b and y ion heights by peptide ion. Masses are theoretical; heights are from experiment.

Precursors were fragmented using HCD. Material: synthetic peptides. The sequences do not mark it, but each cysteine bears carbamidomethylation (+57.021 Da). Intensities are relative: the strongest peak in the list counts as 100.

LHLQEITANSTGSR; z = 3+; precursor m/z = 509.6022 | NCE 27
175.119  13 [y1]
251.150  31 [b2]
311.151  6 [y6^2]
319.172  47 [y3]
364.234  10 [b3]
397.194  10 [y8^2]
418.237  62 [b7^2]
420.220  50 [y4]
507.252  100 [y5]
554.293  39 [b10^2]
604.817  12 [b11^2]
633.328  11 [b12^2]
692.332  49 [y7]
707.358  17 [y13^2]
734.420  58 [b6]
793.380  50 [y8]
835.467  19 [b7]
906.504  11 [b8]

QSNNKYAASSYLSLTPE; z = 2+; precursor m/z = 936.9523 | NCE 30
148.060  2 [y1]
216.098  2 [b2]
245.113  100 [y2]
330.141  1 [b3]
346.161  18 [y3]
444.184  2 [b4]
526.244  3 [b10^2]
572.279  2 [b5]
607.775  2 [b11^2]
664.318  1 [b12^2]
707.833  2 [b13^2]
735.342  3 [b6]
806.379  7 [b7]
814.899  2 [b15^2]
877.416  4 [b8]
964.448  2 [b9]
1051.480  2 [b10]
1214.544  2 [b11]
1327.628  2 [b12]
1628.792  2 [b15]

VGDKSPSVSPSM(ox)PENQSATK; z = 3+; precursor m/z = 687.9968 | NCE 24
147.113  2 [y1]
157.097  2 [b2]
244.129  1 [b5^2]
248.160  3 [y2]
272.124  2 [b3]
319.198  2 [y3]
336.172  1 [b7^2]
385.706  2 [b8^2]
400.219  3 [b4]
406.230  3 [y4]
429.222  8 [b9^2]
437.717  33 [y8^2]
477.748  4 [b10^2]
487.251  6 [b5]
511.235  12 [y9^2]
521.264  7 [b11^2]
534.288  1 [y5]
554.751  1 [y10^2]
584.304  1 [b6]
594.782  20 [b12^2]
603.277  100 [y11^2]
643.308  1 [b13^2]
646.793  25 [y12^2]
648.331  4 [y6]
671.336  4 [b7]
696.327  1 [y13^2]
707.830  1 [b14^2]
764.851  1 [b15^2]
770.404  17 [b8]
777.374  2 [y7]
788.370  3 [y15^2]
828.880  1 [b16^2]
831.886  1 [y16^2]
857.436  43 [b9]
872.396  1 [b17^2]
874.427  55 [y8]
907.915  1 [b18^2]
953.447  1 [y18^2]
958.439  1 [b19^2]
981.957  1 [y19^2]
1021.462  4 [y9]
1041.521  3 [b11]
1108.494  4 [y10]
1188.557  5 [b12]
1205.547  5 [y11]
1292.579  1 [y12]

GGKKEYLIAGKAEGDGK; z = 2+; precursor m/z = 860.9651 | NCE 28
204.134  43 [y2]
243.145  15 [b3]
319.161  8 [y3]
371.240  35 [b4]
376.183  40 [y4]
500.283  53 [b5]
505.225  22 [y5]
576.262  27 [y6]
663.346  37 [b6]
704.357  12 [y7]
739.896  36 [y14^2]
759.402  57 [b15^2]
761.379  65 [y8]
776.430  57 [b7]
787.912  22 [b16^2]
803.944  15 [y15^2]
832.416  100 [y9]
889.514  64 [b8]
945.500  65 [y10]
960.551  33 [b9]
1058.584  52 [y11]
1216.705  12 [b12]
1221.647  57 [y12]
1345.747  21 [b13]
1350.690  59 [y13]
1478.785  14 [y14]

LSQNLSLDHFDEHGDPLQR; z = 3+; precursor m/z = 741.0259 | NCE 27
175.119  3 [y1]
201.123  10 [b2]
411.714  4 [y7^2]
443.225  13 [b4]
476.236  13 [y8^2]
513.314  55 [y4]
556.309  10 [b5]
607.283  8 [y10^2]
675.813  28 [y11^2]
685.363  14 [y6]
733.326  14 [y12^2]
789.868  22 [y13^2]
822.422  6 [y7]
833.384  100 [y14^2]
854.882  11 [b15^2]
889.926  43 [y15^2]
946.948  59 [y16^2]
951.464  4 [y8]
1010.977  17 [y17^2]
1054.493  23 [y18^2]
1066.491  3 [y9]
1270.606  7 [b11]

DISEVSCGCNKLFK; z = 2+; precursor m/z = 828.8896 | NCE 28
147.113  20 [y1]
229.118  38 [b2]
294.181  33 [y2]
316.150  30 [b3]
407.265  15 [y3]
445.193  38 [b4]
513.747  3 [y8^2]
535.360  5 [y4]
544.261  20 [b5]
557.263  15 [y9^2]
606.797  24 [y10^2]
625.761  4 [b11^2]
631.293  7 [b6]
649.403  6 [y5]
671.318  19 [y11^2]
682.303  2 [b12^2]
714.834  97 [y12^2]
755.837  1 [b13^2]
771.376  19 [y13^2]
791.324  1 [b7]
809.434  6 [y6]
848.345  1 [b8]
866.455  26 [y7]
1008.376  1 [b9]
1026.486  28 [y8]
1113.518  100 [y9]
1122.419  1 [b10]
1212.586  28 [y10]
1250.514  4 [b11]
1341.629  9 [y11]
1363.598  16 [b12]
1428.661  20 [y12]
1510.667  11 [b13]

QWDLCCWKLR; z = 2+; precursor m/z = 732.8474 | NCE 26
175.119  55 [y1]
288.203  41 [y2]
315.145  36 [b2]
416.298  40 [y3]
430.172  17 [b3]
518.265  51 [y7^2]
575.778  20 [y8^2]
602.377  17 [y4]
668.818  46 [y9^2]
762.408  63 [y5]
922.439  95 [y6]
1035.523  71 [y7]
1150.550  100 [y8]